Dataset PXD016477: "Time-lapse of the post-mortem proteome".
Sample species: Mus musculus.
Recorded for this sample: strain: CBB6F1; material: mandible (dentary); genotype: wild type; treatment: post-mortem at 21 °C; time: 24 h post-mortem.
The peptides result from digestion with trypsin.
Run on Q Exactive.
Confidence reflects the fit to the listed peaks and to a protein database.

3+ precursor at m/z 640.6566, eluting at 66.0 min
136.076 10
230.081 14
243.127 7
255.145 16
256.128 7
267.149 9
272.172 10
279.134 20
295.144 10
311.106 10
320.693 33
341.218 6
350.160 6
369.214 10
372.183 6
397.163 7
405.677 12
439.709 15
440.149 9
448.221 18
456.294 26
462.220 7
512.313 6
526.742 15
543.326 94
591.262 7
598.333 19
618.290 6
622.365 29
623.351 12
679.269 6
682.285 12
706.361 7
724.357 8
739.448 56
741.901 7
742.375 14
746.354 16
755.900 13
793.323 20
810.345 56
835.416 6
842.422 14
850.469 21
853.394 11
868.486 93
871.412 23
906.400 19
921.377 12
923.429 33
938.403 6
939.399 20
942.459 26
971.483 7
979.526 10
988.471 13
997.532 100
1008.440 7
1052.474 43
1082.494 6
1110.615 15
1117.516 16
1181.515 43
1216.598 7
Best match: YM[+15.9949]EKNQLEEVPSALPR (confident, 99%)
Elemental formula: C83H134N22O28S; Monoisotopic mass: 1918.9459 Da; Precursor mass error: +1.1 ppm; Share of listed intensity explained: 69%; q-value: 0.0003; From protein: Prolargin (Prelp, Q9JK53); Cleavage: one end was not made by the enzyme; Residues the ladder does not order: Y1-M2, K4-N5, A13-L14, P15-R16
Peaks accounted for:
| m/z | ion |
|---|---|
| 136.076 | Imm-Y |
| 255.145 | y2-NH3 |
| 256.128 | int. PSA |
| 272.172 | y2 |
| 311.106 | b2 |
| 320.693 | y6 2+ |
| 369.214 | int. PSAL |
| 397.163 | b6-NH3 2+ |
| 405.677 | b6 2+ |
| 440.149 | b3 |
| 456.294 | y4 |
| 462.220 | b7 2+ |
| 526.742 | b8 2+ |
| 543.326 | y5 |
| 591.262 | b9 2+ |
| 618.290 | b5-CH4SO |
| 622.365 | y6-H2O |
| 623.351 | y6-NH3 |
| 682.285 | b5 |
| 739.448 | y7 |
| 793.323 | b6-NH3 |
| 810.345 | b6 |
| 868.486 | y8 |
| 906.400 | b7-NH3 |
| 923.429 | b7 |
| 979.526 | y9-H2O |
| 988.471 | b8-CH4SO |
| 997.532 | y9 |
| 1052.474 | b8 |
| 1110.615 | y10 |
| 1117.516 | b9-CH4SO |
| 1181.515 | b9 |